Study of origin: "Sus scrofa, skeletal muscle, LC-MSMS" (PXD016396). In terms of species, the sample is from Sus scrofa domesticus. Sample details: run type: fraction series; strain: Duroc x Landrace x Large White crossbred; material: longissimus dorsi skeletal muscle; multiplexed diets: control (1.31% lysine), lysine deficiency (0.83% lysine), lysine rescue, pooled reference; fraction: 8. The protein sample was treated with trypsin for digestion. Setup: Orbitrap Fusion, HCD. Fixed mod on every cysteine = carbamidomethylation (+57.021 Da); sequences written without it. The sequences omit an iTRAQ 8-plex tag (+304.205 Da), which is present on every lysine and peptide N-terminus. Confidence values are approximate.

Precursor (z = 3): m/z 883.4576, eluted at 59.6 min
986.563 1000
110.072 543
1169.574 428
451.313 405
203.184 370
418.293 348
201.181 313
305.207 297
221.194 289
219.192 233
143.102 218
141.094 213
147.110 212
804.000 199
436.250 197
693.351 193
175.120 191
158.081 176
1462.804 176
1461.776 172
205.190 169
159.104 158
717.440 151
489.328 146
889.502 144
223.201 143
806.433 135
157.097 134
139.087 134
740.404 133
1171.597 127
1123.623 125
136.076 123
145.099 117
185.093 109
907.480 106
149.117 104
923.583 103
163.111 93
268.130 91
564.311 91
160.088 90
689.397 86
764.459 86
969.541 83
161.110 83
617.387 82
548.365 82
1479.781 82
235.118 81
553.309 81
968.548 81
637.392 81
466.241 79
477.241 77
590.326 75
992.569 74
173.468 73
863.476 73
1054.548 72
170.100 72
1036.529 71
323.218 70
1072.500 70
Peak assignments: y10 = 986.563, H immonium = 110.072, b7 = 1169.574, b1 = 436.250, b3 = 693.351, y1 = 175.120, y15-H2O = 1461.776, y9 = 889.502, b4 = 806.433, int PS-CO = 157.097, y15^2 = 740.404, y11 = 1123.623, int PS = 185.093, b5 = 907.480, b2 = 564.311, y3^2 = 160.088, y7 = 689.397, y10-NH3 = 969.541, y15 = 1479.781, int HP = 235.118, y11-H2O^2 = 553.309, y10-H2O = 968.548, y5 = 477.241, y6 = 590.326, b6 = 1054.548, b6-H2O = 1036.529
Suggested sequence: MQELTFDPSTAHPSLVLSASGR
Assignment confidence: 99%
Modified residues: only the fixed ones
Mass error: -2.7 ppm
Bond coverage: 15 of 21
Observed mass: 2647.351 Da
Peptide ends: one end was not made by the enzyme
Residues whose order the peaks leave open: P8-A11, S14-L15, S18-A19, S20-G21